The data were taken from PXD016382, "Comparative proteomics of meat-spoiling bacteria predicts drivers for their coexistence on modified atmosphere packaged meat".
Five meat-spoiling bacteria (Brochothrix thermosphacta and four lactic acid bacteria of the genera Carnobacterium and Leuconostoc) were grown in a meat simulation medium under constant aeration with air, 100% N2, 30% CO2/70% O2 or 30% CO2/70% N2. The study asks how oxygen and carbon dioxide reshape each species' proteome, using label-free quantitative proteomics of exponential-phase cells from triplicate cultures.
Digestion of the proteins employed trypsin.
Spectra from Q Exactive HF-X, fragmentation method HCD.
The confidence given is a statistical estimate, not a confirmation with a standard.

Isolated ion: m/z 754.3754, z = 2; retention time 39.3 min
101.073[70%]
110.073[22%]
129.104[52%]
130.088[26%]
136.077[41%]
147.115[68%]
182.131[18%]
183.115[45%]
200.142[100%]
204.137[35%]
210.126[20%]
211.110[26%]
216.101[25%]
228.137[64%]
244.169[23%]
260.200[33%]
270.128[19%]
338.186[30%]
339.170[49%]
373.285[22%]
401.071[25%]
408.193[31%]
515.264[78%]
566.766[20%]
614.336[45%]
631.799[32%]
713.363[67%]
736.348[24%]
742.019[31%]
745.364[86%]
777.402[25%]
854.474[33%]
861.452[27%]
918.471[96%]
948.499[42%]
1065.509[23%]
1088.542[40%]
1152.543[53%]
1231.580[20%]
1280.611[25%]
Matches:
  QVQSM(ox)GPM(ox)EDLLK	strong
PTMs: oxidation on M5 and oxidation on M8; Theoretical neutral mass: 1506.7058 Da; Error: +20.2 ppm; Explained intensity: 62%; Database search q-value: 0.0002; Neutral mass: 1506.736 Da; Order not shown by the fragments: Q1-V2, P7-D10
Peak assignments: a1 = 101.073 | y1-H2O = 129.104 | y1-NH3 = 130.088 | y1 = 147.115 | a2 = 200.142 | b2-H2O = 210.126 | b2-NH3 = 211.110 | internal-QS = 216.101 | b2 = 228.137 | y2 = 260.200 | b3-H2O = 338.186 | b3-NH3 = 339.170 | y3 = 373.285 | y11-H2O(2+) = 631.799 | precursor-H2O(2+) = 745.364 | y8-CH4SO = 854.474 | y7 = 861.452 | y8 = 918.471 | y9 = 1065.509 | y10-CH4SO = 1088.542 | y10 = 1152.543 | y11 = 1280.611